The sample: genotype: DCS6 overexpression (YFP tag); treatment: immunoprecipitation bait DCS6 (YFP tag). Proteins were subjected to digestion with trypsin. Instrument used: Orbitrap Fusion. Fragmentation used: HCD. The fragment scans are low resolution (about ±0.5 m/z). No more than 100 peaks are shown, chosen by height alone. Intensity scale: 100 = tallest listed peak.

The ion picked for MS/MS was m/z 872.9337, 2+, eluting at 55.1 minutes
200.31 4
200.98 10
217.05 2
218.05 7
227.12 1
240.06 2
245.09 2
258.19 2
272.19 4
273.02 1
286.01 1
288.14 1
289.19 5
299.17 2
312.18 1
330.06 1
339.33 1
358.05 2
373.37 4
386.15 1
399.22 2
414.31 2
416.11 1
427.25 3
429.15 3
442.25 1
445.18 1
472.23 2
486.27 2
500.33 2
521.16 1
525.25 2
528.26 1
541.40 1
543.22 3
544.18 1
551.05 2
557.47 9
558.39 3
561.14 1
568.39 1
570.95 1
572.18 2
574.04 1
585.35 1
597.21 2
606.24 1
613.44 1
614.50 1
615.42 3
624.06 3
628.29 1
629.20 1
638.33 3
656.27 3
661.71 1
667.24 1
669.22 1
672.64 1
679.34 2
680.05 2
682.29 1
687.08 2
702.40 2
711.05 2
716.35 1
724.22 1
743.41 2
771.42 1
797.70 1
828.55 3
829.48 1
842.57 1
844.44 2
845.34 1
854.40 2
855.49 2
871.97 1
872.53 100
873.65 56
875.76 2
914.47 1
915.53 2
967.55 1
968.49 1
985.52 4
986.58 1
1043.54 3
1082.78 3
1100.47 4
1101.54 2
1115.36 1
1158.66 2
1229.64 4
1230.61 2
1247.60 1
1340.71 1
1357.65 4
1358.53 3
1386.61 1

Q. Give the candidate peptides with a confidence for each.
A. {"EKGVELSELDEQVAQA": 0.99}

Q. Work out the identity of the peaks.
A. 218.05: y2, 289.19: y3, 258.19: b2, 414.31: b4, 543.22: b5, 656.27: b6, 743.41: b7, 985.52: b9, 1100.47: b10, 1229.64: b11, 615.42: b11(2+), 1357.65: b12, 240.06: b2-H2O, 525.25: b5-H2O, 638.33: b6-H2O, 854.40: b8-H2O, 967.55: b9-H2O, 1340.71: b12-NH3, 386.15: a4, 544.18: b5 isotope, 986.58: b9 isotope, 1101.54: b10 isotope, 1230.61: b11 isotope, 1358.53: b12 isotope

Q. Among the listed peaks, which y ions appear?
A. y2 and y3.

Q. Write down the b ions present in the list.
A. b2, b4, b5, b6, b7, b9, b10, b11 and b12.